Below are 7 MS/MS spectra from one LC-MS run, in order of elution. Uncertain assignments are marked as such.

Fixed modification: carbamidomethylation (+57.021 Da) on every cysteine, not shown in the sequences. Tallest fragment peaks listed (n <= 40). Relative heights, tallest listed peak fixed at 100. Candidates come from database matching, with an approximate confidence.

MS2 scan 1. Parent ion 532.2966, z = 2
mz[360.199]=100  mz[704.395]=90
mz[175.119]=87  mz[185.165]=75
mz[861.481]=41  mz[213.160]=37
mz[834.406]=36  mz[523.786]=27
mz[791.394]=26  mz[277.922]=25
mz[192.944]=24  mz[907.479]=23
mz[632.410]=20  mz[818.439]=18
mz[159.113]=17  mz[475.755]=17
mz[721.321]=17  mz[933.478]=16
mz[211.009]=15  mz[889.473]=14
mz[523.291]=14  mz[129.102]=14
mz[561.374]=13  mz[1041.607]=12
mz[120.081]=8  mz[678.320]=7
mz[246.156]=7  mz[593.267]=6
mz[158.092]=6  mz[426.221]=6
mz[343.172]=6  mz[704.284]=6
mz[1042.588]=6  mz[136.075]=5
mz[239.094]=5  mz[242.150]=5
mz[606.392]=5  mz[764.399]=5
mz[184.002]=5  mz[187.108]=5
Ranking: {"IVLQIDNAR + a sodium ion in place of a proton (+21.982 Da) (site open)": "highly likely"}
Neutral mass: 1062.579 Da
Matched peaks:
175.119 y1
246.156 y2
360.199 y3
426.221 y7++
475.755 y8++
213.160 b2
704.395 b6
818.439 b7
889.473 b8
158.092 y1-NH3
343.172 y3-NH3
593.267 y5-NH3
721.321 y6-NH3
834.406 y7-NH3
933.478 y8-NH3
185.165 a2
861.481 a8
523.291 precursor-H2O++
523.786 precursor-NH3++
242.150 int. LQ

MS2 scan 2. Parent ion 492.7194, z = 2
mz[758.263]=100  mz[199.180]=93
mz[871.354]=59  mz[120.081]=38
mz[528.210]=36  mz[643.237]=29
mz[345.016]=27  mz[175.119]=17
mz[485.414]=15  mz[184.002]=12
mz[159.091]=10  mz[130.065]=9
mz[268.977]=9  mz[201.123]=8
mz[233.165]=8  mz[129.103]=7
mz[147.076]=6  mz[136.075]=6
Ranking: {"IIDDMVEQ with a sodium ion in place of a proton (+21.982 Da) (unlocalised)": "highly likely"}
Neutral mass: 983.424 Da
Matched peaks:
147.076 y1
528.210 y4
643.237 y5
758.263 y6
871.354 y7
199.180 a2

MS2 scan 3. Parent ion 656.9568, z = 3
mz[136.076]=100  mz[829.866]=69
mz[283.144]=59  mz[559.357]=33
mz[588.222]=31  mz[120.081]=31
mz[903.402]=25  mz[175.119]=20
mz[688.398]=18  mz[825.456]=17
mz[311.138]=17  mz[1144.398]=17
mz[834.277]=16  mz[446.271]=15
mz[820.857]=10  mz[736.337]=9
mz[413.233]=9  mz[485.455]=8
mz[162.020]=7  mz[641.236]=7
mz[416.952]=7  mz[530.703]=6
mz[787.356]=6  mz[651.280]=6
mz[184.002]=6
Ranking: {"YFSTTEDYDHEITGLR, carrying a sodium ion in place of a proton (+21.982 Da) at an undetermined site": "about even"}
Neutral mass: 1967.849 Da
Matched peaks:
175.119 y1
446.271 y4
559.357 y5
688.398 y6
825.456 y7
413.233 y7++
829.866 y14++
903.402 y15++
311.138 b2
1144.398 b9
641.236 b10++
820.857 y14-H2O++
283.144 a2
651.280 precursor-NH3+++
120.081 immonium F
136.076 immonium Y

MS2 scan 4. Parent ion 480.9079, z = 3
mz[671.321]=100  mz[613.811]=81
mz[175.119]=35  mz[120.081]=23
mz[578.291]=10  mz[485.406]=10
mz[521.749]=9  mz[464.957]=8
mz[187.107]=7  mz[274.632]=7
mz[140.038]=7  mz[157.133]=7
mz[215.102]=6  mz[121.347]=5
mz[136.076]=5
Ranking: {"VDALNDEINFLR with a sodium ion in place of a proton (+21.982 Da) (unlocalised)": "about even"}
Neutral mass: 1439.702 Da
Matched peaks:
175.119 y1
521.749 y8++
578.291 y9++
613.811 y10++
671.321 y11++
215.102 b2
187.107 a2
120.081 immonium F

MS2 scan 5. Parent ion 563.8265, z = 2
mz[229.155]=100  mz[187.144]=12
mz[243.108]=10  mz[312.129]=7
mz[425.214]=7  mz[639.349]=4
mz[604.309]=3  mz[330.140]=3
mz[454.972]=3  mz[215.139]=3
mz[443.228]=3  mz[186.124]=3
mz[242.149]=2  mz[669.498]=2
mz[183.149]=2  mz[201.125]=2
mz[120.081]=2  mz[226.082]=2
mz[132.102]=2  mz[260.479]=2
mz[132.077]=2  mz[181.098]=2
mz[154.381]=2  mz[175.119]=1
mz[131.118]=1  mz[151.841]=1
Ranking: {"AGSNLKVDIPI": "about even"}
Neutral mass: 1125.638 Da
Matched peaks:
132.102 y1
229.155 y2
330.140 b4
443.228 b5
312.129 b4-H2O
425.214 b5-H2O

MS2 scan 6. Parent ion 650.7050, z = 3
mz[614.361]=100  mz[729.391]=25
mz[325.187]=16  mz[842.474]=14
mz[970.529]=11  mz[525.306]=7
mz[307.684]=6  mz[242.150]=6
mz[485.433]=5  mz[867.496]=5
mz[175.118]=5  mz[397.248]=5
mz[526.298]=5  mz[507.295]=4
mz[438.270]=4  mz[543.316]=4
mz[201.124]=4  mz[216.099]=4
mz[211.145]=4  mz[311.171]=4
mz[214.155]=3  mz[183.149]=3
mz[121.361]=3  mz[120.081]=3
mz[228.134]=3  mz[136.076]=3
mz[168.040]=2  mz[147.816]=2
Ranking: unknown
Neutral mass: 1949.093 Da

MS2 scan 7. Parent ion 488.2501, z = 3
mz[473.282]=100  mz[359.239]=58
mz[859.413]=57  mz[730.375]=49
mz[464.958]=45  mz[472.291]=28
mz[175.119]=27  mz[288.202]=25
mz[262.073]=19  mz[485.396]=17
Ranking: {"FYGASVAYENALR with an M+2 precursor": "more likely than not"}
Neutral mass: 1461.728 Da (M+2 peak)
Matched peaks:
175.119 y1
288.202 y2
359.239 y3
473.282 y4

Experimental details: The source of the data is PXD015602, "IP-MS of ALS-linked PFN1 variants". Source species: Homo sapiens. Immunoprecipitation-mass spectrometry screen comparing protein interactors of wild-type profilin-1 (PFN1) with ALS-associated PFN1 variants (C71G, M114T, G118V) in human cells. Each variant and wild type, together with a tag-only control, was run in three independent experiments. The sample: extract: immunoprecipitation of PFN1. Enzyme: trypsin. Instrument: Q Exactive, HCD.